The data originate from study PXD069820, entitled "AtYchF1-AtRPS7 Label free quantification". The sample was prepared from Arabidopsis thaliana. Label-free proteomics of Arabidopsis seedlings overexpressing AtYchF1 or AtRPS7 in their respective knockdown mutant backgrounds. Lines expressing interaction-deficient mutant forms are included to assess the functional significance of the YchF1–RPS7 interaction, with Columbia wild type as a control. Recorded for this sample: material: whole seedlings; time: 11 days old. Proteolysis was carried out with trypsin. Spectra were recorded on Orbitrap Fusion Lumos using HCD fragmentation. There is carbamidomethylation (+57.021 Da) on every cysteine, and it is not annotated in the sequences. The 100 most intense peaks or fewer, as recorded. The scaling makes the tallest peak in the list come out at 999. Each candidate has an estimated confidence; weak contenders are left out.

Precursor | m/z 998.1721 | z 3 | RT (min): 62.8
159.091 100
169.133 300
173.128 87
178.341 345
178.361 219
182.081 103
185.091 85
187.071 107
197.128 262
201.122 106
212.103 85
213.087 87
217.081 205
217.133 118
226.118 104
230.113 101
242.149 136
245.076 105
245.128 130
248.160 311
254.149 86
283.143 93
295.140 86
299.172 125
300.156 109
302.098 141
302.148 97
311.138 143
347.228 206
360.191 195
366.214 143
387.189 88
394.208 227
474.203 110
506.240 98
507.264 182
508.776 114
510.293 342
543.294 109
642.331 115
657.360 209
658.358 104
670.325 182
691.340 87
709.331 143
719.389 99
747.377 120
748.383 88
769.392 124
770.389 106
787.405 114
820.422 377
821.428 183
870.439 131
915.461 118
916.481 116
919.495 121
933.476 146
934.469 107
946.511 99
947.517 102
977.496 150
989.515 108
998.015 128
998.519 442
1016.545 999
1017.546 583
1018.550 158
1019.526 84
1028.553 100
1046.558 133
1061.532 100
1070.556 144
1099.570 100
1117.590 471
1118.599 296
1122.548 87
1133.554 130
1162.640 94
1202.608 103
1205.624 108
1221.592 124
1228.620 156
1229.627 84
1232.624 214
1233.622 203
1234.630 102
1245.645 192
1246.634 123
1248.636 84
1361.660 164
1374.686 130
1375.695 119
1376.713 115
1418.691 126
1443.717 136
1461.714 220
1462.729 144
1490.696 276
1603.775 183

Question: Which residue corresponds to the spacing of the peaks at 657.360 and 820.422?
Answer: The gap comes to 163.062. The residue that fits is tyrosine (Y), residue mass 163.063.

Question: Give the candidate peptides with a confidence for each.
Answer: GALGPFGFSVLADEGLSEQTPVYFYVTK
Assignment confidence: firm
Runners-up: n/a

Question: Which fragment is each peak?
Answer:
242.149 b3+
248.160 y2+
299.172 b4+
300.156 internal-LAD
302.098 internal-DEG
302.148 internal-GPF
347.228 y3+
360.191 internal-PVY
387.189 internal-EGLS
474.203 internal-YFY
508.776 y8++
510.293 y4+
543.294 b6+
657.360 y5+
658.358 y5+ isotope
670.325 internal-PVYFY
719.389 a8+
747.377 b8+
748.383 b8+ isotope
769.392 internal-PVYFYV
770.389 internal-PVYFYV isotope
820.422 y6+
821.428 y6+ isotope
915.461 b10-H2O+
919.495 y7+
933.476 b10+
1016.545 y8+
1017.546 y8+ isotope
1018.550 y8+ 2nd isotope
1028.553 b11-H2O+
1046.558 b11+
1099.570 y9-H2O+
1117.590 b12+
1118.599 b12+ isotope
1228.620 y10-NH3+
1229.627 y10-NH3+ isotope
1232.624 b13+
1233.622 b13+ isotope
1234.630 b13+ 2nd isotope
1245.645 y10+
1361.660 b14+
1374.686 y11+
1375.695 y11+ isotope
1418.691 b15+
1443.717 y12-H2O+
1461.714 y12+
1462.729 y12+ isotope

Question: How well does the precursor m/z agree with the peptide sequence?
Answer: m/z calculated: 998.1708. Resulting error: +1.3 ppm.

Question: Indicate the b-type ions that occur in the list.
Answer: b3, b4, b6, b8, b10, b11, b12, b13, b14 and b15.